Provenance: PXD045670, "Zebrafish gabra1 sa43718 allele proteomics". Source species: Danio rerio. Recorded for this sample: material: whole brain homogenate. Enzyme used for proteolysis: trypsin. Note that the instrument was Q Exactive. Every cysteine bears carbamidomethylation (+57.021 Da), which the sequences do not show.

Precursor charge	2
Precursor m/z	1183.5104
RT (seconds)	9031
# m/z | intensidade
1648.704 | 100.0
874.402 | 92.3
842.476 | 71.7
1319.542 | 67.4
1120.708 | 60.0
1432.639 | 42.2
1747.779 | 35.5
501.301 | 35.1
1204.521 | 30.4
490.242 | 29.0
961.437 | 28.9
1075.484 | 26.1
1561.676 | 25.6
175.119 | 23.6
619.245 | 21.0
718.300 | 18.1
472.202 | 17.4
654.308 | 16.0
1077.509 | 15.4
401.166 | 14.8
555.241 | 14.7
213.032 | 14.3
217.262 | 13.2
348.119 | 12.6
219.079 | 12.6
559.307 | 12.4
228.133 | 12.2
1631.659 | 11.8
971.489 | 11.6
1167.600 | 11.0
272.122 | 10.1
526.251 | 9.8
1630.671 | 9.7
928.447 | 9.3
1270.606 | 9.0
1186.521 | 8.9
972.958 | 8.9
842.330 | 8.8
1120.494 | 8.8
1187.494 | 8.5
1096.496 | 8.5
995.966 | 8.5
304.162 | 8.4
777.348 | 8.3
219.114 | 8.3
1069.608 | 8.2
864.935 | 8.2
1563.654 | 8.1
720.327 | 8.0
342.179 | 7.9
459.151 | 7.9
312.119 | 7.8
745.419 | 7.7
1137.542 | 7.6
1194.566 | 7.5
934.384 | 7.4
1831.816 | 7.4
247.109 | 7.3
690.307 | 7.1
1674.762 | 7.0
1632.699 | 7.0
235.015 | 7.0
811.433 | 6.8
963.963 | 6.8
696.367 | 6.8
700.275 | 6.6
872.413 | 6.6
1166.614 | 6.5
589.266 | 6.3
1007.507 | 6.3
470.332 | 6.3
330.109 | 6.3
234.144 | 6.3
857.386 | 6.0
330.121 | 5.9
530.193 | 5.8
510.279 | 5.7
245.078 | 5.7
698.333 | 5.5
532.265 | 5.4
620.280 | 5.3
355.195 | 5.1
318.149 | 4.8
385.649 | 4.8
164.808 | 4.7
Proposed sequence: AAEEAM(ox)VSELDENSPGTEWER (99%)
Molecular formula: C97H148N26O41S | Matched intensity: 58% | From protein: Clathrin light chain (clta, Q6P937) | Location: 180-200 | Taxon: Danio rerio | Observed mass: 2365.006 Da | Order taken from the database: A1-E3, T17-E18
Marked peaks:
y14	1648.704
y7	874.402
y11	1319.542
y12	1432.639
y15	1747.779
y10	1204.521
y3	490.242
y8	961.437
y9	1075.484
y13	1561.676
y1	175.119
b6	619.245
b7	718.300
b5	472.202
b7-CH4SO	654.308
b4	401.166
b6-CH4SO	555.241
int EAM(ox)	348.119
int AM(ox)	219.079
y14-NH3	1631.659
b3	272.122
y14-H2O	1630.671
y10-H2O	1186.521
y10-NH3	1187.494
y2	304.162
y6	777.348
int M(ox)V-CO	219.114
y5	720.327
b9	934.384
int M(ox)V	247.109
a7	690.307
int EAM(ox)-H2O	330.109
y7-NH3	857.386
int DE	245.078
int AM(ox)V	318.149